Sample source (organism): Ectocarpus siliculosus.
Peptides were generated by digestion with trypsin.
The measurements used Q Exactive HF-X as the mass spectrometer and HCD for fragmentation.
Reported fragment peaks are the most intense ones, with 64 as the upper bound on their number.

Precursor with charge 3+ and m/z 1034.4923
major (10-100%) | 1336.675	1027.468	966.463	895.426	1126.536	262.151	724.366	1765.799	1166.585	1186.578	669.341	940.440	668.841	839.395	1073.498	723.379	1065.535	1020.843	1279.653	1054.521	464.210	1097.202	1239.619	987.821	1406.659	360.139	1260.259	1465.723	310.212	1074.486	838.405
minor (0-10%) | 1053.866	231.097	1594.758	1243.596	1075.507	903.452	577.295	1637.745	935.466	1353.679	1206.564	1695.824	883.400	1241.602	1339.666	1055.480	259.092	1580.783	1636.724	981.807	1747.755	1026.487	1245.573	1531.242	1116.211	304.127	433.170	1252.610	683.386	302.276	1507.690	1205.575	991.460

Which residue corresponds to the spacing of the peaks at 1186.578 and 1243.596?
The gap is 57.018, which matches glycine (G), residue mass 57.021.

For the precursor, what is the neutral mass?
Using (m/z − 1.00728) × 3, the mass is 3100.455 Da.

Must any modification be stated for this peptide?
None.

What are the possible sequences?
EASESGPMKGVIGYTEEPLVSTDFISDSR, probability 99%

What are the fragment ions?
231.097  internal-TE
259.092  internal-EE
262.151  y2
310.212  internal-PLV
360.139  internal-TEE
464.210  y4
577.295  y5
668.841  y12++
669.341  y12++ isotope
724.366  y6
839.395  y7
883.400  b17++
940.440  y8
1027.468  y9
1055.480  b11-H2O
1073.498  b11
1126.536  y10
1186.578  b12
1239.619  y11
1243.596  b13
1336.675  y12
1406.659  b14
1465.723  y13
1507.690  b15
1594.758  y14
1695.824  y15
1765.799  b17

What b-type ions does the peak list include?
b11, b12, b13, b14, b15 and b17.

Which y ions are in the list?
y2, y4, y5, y6, y7, y8, y9, y10, y11, y12, y13, y14 and y15.

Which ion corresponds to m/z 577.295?
For m/z 577.295, the assignment is y5: the last 5 residues (ISDSR), charge 1+.